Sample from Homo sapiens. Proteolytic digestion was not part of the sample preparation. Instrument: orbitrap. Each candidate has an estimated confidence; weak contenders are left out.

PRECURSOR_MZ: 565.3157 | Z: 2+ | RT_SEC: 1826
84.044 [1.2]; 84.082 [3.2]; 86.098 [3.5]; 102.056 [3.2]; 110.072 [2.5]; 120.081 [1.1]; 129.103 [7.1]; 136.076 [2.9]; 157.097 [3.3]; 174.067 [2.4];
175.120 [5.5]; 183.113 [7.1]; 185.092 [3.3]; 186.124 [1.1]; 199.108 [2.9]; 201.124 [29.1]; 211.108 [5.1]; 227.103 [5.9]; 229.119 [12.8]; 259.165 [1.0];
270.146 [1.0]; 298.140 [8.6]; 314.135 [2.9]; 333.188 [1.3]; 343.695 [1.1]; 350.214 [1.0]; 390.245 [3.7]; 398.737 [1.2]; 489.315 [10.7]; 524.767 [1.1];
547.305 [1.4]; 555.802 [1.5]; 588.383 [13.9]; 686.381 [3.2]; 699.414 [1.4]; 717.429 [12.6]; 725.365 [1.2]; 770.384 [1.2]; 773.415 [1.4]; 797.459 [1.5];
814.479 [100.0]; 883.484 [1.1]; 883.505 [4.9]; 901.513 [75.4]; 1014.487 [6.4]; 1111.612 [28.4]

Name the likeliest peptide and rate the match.
EVSPEVVRSK
ID confidence: 0.99
Runners-up: nothing close

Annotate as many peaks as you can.
y3 = 390.245, y4 = 489.315, y5 = 588.383, y6 = 717.429, y7 = 814.479, y8 = 901.513, b2 = 229.119, y1-H2O = 129.103, y6-H2O = 699.414, y6-H2O(2+) = 350.214, y7-NH3 = 797.459, y7-H2O(2+) = 398.737, y8-H2O = 883.505, b2-H2O = 211.108, b3-H2O = 298.140, a1 = 102.056, a2 = 201.124, int(SP-CO) = 157.097, int(SP) = 185.092, int(PE-CO) = 199.108, int(PE) = 227.103, int(SPE) = 314.135, Imm-E-H2O = 84.044, Imm-K-NH3 = 84.082

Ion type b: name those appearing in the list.
b2.